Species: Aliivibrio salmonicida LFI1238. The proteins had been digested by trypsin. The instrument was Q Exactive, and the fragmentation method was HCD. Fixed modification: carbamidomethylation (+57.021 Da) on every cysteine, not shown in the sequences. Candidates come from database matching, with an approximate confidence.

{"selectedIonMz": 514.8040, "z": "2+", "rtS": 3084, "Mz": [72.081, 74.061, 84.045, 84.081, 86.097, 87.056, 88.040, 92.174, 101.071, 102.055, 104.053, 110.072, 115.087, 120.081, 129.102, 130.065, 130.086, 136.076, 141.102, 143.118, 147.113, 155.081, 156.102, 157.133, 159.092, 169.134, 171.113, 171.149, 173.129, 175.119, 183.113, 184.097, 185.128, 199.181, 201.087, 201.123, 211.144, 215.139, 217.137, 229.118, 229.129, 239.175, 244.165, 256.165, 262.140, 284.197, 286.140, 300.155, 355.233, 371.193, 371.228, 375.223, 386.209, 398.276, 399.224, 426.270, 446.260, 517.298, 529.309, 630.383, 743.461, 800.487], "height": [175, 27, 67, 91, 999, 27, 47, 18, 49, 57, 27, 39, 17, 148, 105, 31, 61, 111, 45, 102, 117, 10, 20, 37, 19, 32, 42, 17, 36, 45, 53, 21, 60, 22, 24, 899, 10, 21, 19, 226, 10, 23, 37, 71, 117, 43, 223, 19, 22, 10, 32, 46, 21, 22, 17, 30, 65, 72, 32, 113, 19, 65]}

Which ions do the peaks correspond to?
{"y1 +K": 147.113, "y2 +D": 262.140, "y3 +L": 375.223, "y4 +A": 446.260, "y5 +A": 517.298, "y6 +L": 630.383, "y7 +I": 743.461, "y8 +G": 800.487, "b2 +DL": 229.118, "b3 +G": 286.140, "b4 +I": 399.224, "y1-H2O": 129.102, "y1-NH3": 130.086, "a1": 88.040, "a2": 201.123, "a4": 371.228, "LG-CO internal": 143.118, "LA-CO internal": 157.133, "LG internal": 171.113, "LA internal": 185.128, "LAA internal": 256.165, "LGI internal": 284.197, "ALD internal": 300.155, "GILA internal": 355.233, "AALD internal": 371.193, "imm. K-NH3": 84.081, "imm. L/I": 86.097}

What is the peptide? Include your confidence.
DLGILAALDK
P(correct): 99%

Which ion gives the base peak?
That's imm. L/I at m/z 86.097, in other words the immonium ion of leucine or isoleucine.

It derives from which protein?
O-methyltransferase (VSAL_I2107, B6EI54), residues 60 to 69.

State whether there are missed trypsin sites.
No.

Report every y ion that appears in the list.
y1, y2, y3, y4, y5, y6, y7 and y8.